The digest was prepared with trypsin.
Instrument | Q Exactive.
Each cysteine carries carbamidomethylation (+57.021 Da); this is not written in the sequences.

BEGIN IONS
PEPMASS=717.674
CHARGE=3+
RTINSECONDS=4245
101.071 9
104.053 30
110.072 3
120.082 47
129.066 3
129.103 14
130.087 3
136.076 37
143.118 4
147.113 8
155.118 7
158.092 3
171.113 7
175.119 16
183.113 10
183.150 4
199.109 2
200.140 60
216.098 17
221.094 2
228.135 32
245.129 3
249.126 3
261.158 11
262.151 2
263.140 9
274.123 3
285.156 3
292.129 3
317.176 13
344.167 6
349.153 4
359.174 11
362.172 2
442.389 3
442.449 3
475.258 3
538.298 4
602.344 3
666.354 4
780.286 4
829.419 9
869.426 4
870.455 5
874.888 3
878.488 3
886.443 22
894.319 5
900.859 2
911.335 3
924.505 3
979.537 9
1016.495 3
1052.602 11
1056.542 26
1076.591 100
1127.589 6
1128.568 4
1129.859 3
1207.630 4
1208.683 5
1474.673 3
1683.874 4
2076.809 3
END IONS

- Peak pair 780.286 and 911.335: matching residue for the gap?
  Measured gap 131.049 versus residue mass 131.040: a match to methionine (M).

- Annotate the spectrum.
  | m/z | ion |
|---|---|
| 175.119 | y1+ |
| 262.151 | y2+ |
| 538.298 | y4+ |
| 666.354 | y5+ |
| 829.419 | y6+ |
| 886.443 | y7+ |
| 1056.542 | y9+ |
| 1127.589 | y10+ |
| 780.286 | b7+ |
| 911.335 | b8+ |
| 158.092 | y1-NH3+ |
| 869.426 | y7-NH3+ |
| 894.319 | b8-NH3+ |
| 228.135 | int(GLG) |
| 274.123 | int(AAM) |
| 349.153 | int(GYQ) |
| 101.071 | immonium Q |
| 104.053 | immonium M |
| 120.082 | immonium F |
| 136.076 | immonium Y |

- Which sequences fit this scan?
  1. FCTDNAAMIAGLGYQYLSR, probability 99%